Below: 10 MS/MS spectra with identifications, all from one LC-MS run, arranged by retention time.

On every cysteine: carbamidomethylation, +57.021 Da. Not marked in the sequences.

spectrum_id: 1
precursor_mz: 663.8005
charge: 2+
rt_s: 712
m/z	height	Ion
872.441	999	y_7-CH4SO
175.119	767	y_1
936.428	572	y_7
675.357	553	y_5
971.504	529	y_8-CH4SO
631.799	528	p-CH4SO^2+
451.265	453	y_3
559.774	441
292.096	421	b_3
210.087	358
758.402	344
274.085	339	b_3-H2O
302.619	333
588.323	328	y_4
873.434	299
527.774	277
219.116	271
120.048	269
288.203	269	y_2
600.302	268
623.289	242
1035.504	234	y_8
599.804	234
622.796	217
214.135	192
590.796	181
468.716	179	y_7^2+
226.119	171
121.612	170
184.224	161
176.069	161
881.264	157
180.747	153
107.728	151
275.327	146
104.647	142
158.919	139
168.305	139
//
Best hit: GSM[Oxidation]VNM[Oxidation]SHYLR (near certain)
PTMs: oxidation on M3 and oxidation on M6 | Formula: C54H87N17O18S2 | Matched intensity: 52% | Organism: Aspergillus brasiliensis

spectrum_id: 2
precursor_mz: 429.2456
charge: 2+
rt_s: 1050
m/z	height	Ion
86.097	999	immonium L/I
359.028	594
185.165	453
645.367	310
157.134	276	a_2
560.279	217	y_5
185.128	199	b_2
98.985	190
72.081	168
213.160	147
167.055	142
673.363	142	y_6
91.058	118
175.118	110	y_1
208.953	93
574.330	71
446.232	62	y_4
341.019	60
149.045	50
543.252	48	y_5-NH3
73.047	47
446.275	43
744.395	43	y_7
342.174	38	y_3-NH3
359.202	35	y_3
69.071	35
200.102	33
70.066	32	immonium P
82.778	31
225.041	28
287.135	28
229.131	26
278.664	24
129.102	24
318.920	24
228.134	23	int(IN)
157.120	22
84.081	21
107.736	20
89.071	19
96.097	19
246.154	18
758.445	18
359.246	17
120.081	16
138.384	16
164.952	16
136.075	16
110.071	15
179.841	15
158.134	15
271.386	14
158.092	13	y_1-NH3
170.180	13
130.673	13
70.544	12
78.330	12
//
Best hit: IAINSPSR (near certain)
PTMs: none | Formula: C36H64N12O12 | Matched intensity: 42% | Organism: Aspergillus brasiliensis

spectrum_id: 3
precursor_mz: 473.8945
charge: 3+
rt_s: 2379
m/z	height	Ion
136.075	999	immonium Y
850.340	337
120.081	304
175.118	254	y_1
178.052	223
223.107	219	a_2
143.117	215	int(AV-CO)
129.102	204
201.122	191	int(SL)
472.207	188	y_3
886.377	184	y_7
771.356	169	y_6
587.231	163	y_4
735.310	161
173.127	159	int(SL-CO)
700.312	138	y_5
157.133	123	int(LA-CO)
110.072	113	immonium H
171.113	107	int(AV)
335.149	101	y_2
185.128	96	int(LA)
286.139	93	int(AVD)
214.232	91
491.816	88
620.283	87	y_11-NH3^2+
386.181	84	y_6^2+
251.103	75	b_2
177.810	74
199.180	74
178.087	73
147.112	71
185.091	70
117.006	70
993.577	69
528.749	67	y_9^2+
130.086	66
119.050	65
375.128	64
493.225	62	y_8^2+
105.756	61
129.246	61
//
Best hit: YSLAVDAIDHCR (near certain)
PTMs: only the fixed ones | Formula: C60H94N18O20S | Matched intensity: 64% | Organism: Aspergillus brasiliensis

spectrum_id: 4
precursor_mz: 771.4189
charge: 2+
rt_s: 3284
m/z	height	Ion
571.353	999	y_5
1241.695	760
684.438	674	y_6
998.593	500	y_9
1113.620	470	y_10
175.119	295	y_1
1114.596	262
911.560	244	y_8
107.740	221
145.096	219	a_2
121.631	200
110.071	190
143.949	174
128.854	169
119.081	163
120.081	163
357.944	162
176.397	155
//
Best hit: TAQGADSNILPSVIR (near certain)
PTMs: none | Formula: C65H112N20O23 | Matched intensity: 56% | Organism: Aspergillus brasiliensis

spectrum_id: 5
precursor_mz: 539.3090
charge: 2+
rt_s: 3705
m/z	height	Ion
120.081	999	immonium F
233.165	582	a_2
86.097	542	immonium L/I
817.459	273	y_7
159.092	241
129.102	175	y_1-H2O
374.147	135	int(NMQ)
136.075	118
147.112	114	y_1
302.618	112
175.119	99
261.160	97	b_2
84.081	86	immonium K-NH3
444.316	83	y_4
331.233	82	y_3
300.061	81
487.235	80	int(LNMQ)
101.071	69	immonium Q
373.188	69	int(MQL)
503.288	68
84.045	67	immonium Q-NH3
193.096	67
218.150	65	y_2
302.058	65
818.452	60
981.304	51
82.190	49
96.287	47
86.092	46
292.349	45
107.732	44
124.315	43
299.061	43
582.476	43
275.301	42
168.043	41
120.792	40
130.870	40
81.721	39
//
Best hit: FLNMQLLAK (near certain)
PTMs: none | Formula: C50H84N12O12S | Matched intensity: 70% | Organism: Aspergillus brasiliensis

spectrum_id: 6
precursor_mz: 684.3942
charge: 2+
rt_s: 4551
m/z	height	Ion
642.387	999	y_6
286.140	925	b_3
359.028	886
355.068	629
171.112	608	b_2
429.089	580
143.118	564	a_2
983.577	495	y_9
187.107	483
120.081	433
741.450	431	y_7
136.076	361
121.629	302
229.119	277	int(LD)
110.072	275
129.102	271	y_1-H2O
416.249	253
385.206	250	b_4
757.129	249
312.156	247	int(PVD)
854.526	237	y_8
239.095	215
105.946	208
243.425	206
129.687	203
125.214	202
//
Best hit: GLDVEIVPVDLAK (near certain)
PTMs: none | Formula: C62H106N14O20 | Matched intensity: 49% | Organism: Aspergillus brasiliensis

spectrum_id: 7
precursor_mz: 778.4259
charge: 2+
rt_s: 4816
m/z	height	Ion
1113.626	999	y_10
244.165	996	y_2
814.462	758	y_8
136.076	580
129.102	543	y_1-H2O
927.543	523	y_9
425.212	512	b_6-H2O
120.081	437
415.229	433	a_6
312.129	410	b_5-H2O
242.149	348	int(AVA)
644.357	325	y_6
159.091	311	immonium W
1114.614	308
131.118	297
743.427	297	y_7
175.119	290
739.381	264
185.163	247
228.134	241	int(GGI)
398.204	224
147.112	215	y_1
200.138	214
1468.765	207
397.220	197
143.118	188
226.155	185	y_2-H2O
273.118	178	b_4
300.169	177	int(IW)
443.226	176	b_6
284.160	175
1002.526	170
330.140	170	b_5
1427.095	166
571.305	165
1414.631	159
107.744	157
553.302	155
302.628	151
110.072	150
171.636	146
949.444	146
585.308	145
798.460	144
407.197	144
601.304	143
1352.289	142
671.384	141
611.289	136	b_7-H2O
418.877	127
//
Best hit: GGTGGIWIAVADTLPK (near certain)
PTMs: none | Formula: C71H114N18O21 | Matched intensity: 56% | Organism: Aspergillus brasiliensis

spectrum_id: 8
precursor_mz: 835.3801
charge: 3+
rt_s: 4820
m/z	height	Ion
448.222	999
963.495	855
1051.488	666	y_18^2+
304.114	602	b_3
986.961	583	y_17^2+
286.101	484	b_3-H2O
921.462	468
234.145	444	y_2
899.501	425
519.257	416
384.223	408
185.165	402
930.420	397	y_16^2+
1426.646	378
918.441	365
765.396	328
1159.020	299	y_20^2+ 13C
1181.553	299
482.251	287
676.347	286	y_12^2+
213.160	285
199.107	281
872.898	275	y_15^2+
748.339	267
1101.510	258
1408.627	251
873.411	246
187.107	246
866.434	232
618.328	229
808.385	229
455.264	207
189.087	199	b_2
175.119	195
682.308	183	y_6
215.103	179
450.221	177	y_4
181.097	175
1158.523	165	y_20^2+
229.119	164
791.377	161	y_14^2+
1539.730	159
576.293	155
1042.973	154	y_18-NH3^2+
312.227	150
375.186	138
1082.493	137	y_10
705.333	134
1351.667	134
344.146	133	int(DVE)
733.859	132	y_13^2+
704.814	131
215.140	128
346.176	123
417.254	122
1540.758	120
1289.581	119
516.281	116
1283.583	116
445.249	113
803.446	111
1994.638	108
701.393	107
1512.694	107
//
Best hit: STDVEIDYDDIRATLDTMSESK (near certain)
PTMs: none | Formula: C103H166N26O44S | Matched intensity: 32% | Organism: Aspergillus brasiliensis

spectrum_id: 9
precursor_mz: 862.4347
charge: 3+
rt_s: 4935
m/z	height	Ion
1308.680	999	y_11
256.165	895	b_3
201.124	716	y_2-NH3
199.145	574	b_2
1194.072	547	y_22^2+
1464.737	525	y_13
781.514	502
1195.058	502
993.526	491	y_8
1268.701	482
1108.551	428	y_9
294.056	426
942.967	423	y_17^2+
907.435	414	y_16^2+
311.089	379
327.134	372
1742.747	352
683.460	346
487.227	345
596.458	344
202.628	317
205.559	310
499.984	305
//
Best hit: VVGLNSMASDFGVTVDYLDRDLAK (very likely)
PTMs: none | Formula: C113H181N29O38S | Matched intensity: 55% | Organism: Aspergillus brasiliensis

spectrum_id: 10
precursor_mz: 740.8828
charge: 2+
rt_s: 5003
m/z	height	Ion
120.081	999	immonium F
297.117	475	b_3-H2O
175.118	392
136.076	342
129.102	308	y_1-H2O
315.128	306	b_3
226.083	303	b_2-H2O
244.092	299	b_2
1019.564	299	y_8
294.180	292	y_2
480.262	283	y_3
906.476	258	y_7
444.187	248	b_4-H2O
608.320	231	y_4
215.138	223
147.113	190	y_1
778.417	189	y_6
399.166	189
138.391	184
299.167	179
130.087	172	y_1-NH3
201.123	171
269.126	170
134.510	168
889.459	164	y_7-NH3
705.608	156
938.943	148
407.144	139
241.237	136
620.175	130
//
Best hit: ENAFLQAVQWFK (near certain)
PTMs: none | Formula: C71H101N17O18 | Matched intensity: 65% | Organism: Aspergillus brasiliensis

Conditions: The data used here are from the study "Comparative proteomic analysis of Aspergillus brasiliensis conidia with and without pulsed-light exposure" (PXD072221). The sample was taken from Aspergillus brasiliensis CBS 101740. Sample details: strain: CBS 101740; material: conidia; treatment: pulsed light; dose: 1.24 J/cm2. Digestion protease: trypsin. Spectra from Q Exactive HF.